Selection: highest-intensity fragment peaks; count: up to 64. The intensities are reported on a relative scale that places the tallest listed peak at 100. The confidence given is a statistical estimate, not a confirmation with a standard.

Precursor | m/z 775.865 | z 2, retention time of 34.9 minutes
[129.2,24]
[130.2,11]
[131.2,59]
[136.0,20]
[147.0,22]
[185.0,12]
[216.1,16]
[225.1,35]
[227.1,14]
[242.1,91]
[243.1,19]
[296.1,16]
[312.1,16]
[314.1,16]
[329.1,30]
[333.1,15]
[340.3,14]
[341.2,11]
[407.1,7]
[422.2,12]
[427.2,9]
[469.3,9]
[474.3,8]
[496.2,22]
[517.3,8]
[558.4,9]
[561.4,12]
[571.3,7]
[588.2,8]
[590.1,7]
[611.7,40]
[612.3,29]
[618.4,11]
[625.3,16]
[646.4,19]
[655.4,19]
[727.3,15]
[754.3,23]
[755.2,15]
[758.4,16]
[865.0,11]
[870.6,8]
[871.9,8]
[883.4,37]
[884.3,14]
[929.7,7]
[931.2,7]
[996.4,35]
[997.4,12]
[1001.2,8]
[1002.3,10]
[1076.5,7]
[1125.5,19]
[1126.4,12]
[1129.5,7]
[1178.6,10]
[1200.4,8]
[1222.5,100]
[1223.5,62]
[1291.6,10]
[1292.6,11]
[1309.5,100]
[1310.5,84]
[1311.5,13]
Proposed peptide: LQSPELEEEYGEK
Est. probability: 0.99
PTMs: none; Molecular formula: C67H103N15O27; Intensity explained: 64%; Cleavages seen: 10 of 12; Protein: Methionine aminopeptidase 2 (METAP2, A0A974DBE3); Organism: Xenopus laevis; Order not shown by the fragments: L1-Q2, G11-E12
Interpreted peaks:
136.0 Y immonium
147.0 y1
225.1 b2-NH3
242.1 b2
312.1 b3-NH3
329.1 b3
333.1 y3
496.2 y4
611.7 y10²⁺
625.3 y5
646.4 y11-H2O²⁺
655.4 y11²⁺
754.3 y6
883.4 y7
884.3 y7 13C
996.4 y8
997.4 y8 13C
1125.5 y9
1126.4 y9 13C
1200.4 b10-H2O
1222.5 y10
1223.5 y10 13C
1291.6 y11-H2O
1292.6 y11-NH3
1309.5 y11
1310.5 y11 13C

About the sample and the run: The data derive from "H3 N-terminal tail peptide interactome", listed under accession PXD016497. Source organism: Xenopus laevis. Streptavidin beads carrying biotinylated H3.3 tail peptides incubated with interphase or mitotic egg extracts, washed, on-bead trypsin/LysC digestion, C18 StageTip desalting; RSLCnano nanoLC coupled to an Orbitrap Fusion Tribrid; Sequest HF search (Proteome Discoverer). The sample: material: egg extract; extract: biotinylated H3.3 N-terminal tail peptide pull-down, streptavidin beads. Protease for the digest: trypsin. Fragmentation by HCD. Expect fragment mass errors of up to 0.5 m/z.